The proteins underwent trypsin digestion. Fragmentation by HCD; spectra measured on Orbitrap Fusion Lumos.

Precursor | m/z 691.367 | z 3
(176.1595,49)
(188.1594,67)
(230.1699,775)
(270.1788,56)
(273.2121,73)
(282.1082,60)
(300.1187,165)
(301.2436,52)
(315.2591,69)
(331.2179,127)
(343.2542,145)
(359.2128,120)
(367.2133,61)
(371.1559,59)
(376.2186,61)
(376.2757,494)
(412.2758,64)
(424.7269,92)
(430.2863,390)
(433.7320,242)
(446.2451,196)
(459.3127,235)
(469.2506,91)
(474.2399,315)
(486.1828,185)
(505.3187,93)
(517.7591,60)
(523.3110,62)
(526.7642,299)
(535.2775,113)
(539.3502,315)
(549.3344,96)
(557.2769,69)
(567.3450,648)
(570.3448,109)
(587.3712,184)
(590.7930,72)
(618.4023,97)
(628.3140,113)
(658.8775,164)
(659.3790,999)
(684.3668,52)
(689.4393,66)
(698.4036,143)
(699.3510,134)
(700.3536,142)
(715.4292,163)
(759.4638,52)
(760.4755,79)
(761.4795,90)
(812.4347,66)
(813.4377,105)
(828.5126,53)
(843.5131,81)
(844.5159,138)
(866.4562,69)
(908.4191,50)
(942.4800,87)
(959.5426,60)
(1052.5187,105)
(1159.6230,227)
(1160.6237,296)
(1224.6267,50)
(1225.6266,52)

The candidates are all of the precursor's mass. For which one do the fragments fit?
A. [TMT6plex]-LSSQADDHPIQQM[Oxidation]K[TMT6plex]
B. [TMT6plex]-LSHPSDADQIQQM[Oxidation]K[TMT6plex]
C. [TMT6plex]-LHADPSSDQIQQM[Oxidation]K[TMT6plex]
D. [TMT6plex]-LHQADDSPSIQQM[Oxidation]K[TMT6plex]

[TMT6plex]-LSHPSDADQIQQM[Oxidation]K[TMT6plex], listed as B. b and y ions matched: 5 for A, 12 for B, 7 for C and 4 for D.

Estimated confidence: almost certain, 99%
Fragment ions: 376.2757 [y1]; 523.3110 [y2]; 343.2542 [b1]; 430.2863 [b2]; 567.3450 [b3]; 376.2186 [b5^2]; 866.4562 [b6]; 433.7320 [b6^2]; 469.2506 [b7^2]; 1052.5187 [b8]; 526.7642 [b8^2]; 590.7930 [b9^2]; 459.3127 [y2-CH4SO]; 587.3712 [y3-CH4SO]; 715.4292 [y4-CH4SO]; 828.5126 [y5-CH4SO]; 412.2758 [b2-H2O]; 549.3344 [b3-H2O]; 367.2133 [b5-H2O^2]; 424.7269 [b6-H2O^2]; 517.7591 [b8-H2O^2]; 315.2591 [a1]; 539.3502 [a3]; 282.1082 [internal PSD-H2O]; 300.1187 [internal PSD]; 371.1559 [internal PSDA]; 486.1828 [internal PSDAD]; 230.1699 [tag ion]